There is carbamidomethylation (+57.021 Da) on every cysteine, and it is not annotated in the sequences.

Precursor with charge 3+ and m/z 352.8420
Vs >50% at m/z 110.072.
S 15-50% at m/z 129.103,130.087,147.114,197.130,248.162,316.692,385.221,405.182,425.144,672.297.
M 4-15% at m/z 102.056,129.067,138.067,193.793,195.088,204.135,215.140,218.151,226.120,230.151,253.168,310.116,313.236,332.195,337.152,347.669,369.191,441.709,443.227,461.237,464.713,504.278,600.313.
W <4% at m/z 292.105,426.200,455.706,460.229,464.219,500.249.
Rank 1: HGDN(deam)LRDTK
Reliability: 99%
Alternative assignments: none
Share of listed intensity explained: 67%
Backbone bonds with an ion: 7 of 8
Source protein: Keratin, type II cytoskeletal 79 (KRT79, Q5XKE5)
Protein positions: 351-359
Taxon: Homo sapiens
Annotation: y1 147.114, y2 248.162, y5 2+ 316.692, y8 2+ 460.229, b2 195.088, b3 310.116, b4 425.144, b6 2+ 347.669, b7 2+ 405.182, b8 2+ 455.706, y1-H2O 129.103, y1-NH3 130.087, y2-H2O 230.151, b3-H2O 292.105, internal-N(deam)LR 385.221, internal-DN(deam)LR 500.249, Imm-H 110.072

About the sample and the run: Taxonomy: Homo sapiens. The sample: material: saliva; clinical group: healthy. Digestion protease: trypsin. Peptide fragmentation: HCD.